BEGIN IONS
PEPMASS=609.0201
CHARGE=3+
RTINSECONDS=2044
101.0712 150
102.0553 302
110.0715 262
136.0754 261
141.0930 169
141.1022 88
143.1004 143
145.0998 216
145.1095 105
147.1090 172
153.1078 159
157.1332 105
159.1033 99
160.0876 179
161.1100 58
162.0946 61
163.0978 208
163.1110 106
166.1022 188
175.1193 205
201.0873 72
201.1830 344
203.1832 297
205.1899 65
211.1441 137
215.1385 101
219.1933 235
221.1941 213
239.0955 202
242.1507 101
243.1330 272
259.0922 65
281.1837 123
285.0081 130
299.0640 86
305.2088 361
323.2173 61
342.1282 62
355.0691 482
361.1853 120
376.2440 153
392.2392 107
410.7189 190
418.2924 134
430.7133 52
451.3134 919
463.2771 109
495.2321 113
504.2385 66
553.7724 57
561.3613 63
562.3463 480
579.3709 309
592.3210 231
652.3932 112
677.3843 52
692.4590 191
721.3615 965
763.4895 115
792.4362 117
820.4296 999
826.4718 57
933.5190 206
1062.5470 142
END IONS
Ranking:
#1 (itraq8)-SAEEVIEALQK(itraq8) (99%)
Modified residues: an iTRAQ 8-plex tag on the N-terminus and an iTRAQ 8-plex tag on K11
Formula: C66[13C]14H137N19[15N]2O26
Precursor error: -3.8 ppm
Intensity explained: 45%
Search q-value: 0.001
Measured neutral mass: 1824.038 Da
What each peak is:
  451.3134 y1
  579.3709 y2
  692.4590 y3
  763.4895 y4
  392.2392 b1
  463.2771 b2
  592.3210 b3
  721.3615 b4
  820.4296 b5
  933.5190 b6
  1062.5470 b7
  561.3613 y2-H2O
  562.3463 y2-NH3
  792.4362 a5
  101.0712 imm Q
  102.0553 imm E
  305.2088 whole tag

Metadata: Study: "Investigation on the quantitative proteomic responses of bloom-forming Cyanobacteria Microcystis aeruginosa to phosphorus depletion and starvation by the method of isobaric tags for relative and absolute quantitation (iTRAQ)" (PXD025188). Sample from Microcystis aeruginosa. For digestion, trypsin was used. The measurements used Q Exactive HF as the mass spectrometer and HCD for fragmentation.